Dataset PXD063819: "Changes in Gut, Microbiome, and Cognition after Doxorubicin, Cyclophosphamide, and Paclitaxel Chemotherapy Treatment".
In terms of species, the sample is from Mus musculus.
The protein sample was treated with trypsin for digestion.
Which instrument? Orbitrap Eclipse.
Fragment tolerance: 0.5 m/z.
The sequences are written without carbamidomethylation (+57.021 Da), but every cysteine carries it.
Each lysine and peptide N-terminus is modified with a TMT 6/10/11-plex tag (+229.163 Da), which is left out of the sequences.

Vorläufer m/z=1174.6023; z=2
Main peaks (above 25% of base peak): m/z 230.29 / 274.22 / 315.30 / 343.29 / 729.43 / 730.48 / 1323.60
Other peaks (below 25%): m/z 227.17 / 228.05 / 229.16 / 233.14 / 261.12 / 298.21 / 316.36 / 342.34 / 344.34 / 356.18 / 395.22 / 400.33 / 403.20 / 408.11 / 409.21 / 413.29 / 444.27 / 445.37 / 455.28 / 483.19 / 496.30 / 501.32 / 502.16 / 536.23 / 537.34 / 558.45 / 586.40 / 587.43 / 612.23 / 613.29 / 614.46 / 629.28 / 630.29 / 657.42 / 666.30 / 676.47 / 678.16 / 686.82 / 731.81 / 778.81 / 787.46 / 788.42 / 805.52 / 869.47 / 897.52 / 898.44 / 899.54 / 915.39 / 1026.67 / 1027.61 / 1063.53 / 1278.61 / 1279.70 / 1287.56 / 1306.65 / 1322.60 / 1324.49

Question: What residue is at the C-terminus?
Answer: R (arginine).

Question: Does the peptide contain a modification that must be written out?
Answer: Modifications to report: none.

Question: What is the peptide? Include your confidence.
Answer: ITGLDPAEPYFQGTPEEVR (0.99)

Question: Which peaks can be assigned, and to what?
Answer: 274.22 -> y2; 403.20 -> y3; 629.28 -> y5; 787.46 -> y7; 1322.60 -> y11; 343.29 -> b1; 444.27 -> b2; 501.32 -> b3; 614.46 -> b4; 729.43 -> b5; 897.52 -> b7; 1026.67 -> b8; 612.23 -> y5-17; 898.44 -> y8-17; 315.30 -> a1; 586.40 -> a4; 869.47 -> a7; 445.37 -> b2 M+1; 502.16 -> b3 M+1; 730.48 -> b5 M+1; 899.54 -> y8-17 M+1; 1027.61 -> b8 M+1

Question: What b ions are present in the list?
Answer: b1, b2, b3, b4, b5, b7 and b8.

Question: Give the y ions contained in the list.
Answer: y2, y3, y5, y7 and y11.